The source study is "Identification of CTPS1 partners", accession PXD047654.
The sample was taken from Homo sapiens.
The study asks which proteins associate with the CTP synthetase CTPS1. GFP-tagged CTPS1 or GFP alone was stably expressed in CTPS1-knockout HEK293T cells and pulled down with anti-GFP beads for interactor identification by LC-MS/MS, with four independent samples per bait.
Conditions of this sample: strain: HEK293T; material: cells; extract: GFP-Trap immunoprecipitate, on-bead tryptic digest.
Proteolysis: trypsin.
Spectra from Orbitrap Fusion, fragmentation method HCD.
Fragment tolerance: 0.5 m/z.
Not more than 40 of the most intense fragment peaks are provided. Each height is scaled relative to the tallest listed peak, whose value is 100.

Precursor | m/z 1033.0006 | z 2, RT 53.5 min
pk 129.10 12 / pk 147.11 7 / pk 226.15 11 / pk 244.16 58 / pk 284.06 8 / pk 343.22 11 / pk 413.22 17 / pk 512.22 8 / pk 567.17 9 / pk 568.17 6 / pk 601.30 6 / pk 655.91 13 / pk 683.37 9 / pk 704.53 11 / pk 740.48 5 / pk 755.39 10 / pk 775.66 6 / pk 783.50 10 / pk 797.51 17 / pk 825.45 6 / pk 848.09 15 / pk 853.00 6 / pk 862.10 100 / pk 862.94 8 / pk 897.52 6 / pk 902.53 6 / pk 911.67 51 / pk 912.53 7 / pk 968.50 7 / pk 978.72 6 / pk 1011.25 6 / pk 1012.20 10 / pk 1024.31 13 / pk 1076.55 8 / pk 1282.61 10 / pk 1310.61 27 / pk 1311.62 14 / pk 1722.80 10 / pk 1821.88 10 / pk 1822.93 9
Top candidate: TAAYGHFGRDSFPWEVPK
Conf.: near certain
Elemental formula: C97H133N25O26; Calculated mass: 2063.9854 Da; Precursor mass error: +0.6 ppm; Intensity explained: 72%; Cleavages seen: 8 of 17; Source protein: S-adenosylmethionine synthase isoform type-2 (MAT2A, P31153); Protein positions: 374-391; Neutral mass: 2063.987 Da; Order taken from the database: T1-H6, F7-D10, V16-P17
Fragment annotation: 147.11 y1 | 343.22 y3 | 755.39 y6 | 902.53 y7 | 601.30 b6 | 1076.55 b10 | 1310.61 b12 | 655.91 b12(2+) | 704.53 b13(2+) | 797.51 b14(2+) | 1722.80 b15 | 862.10 b15(2+) | 129.10 y1-H2O | 853.00 b15-H2O(2+) | 1282.61 a12 | 226.15 b3-H2O or y2-H2O | 244.16 y2 or b3 | 911.67 y15(2+) or b16(2+) | 1821.88 y15 or b16 | 1024.31 parent-H2O(2+) | 1311.62 b12+i